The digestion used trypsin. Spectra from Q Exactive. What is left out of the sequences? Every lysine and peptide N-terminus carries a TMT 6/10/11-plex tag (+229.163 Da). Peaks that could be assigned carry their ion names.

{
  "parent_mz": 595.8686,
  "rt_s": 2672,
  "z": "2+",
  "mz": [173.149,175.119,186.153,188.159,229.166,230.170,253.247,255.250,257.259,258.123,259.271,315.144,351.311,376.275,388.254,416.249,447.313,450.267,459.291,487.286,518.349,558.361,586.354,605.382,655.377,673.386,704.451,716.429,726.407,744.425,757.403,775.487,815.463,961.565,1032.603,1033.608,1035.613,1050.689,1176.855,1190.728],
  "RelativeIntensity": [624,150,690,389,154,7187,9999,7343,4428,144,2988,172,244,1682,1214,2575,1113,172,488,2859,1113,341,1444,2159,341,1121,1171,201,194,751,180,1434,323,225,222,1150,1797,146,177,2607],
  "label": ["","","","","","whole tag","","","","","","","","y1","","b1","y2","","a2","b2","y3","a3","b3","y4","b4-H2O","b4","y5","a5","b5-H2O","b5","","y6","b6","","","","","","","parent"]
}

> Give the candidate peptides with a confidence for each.
WAVSAAK
Confidence: 0.99

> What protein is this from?
Gfo/Idh/MocA-like oxidoreductase N-terminal domain-containing protein (KIW84_012615, A0A9D5GWY1, Pisum sativum), residues 87 to 93.

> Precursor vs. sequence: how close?
The theoretical value, m/z 595.8685, yields a relative error of +0.1 ppm.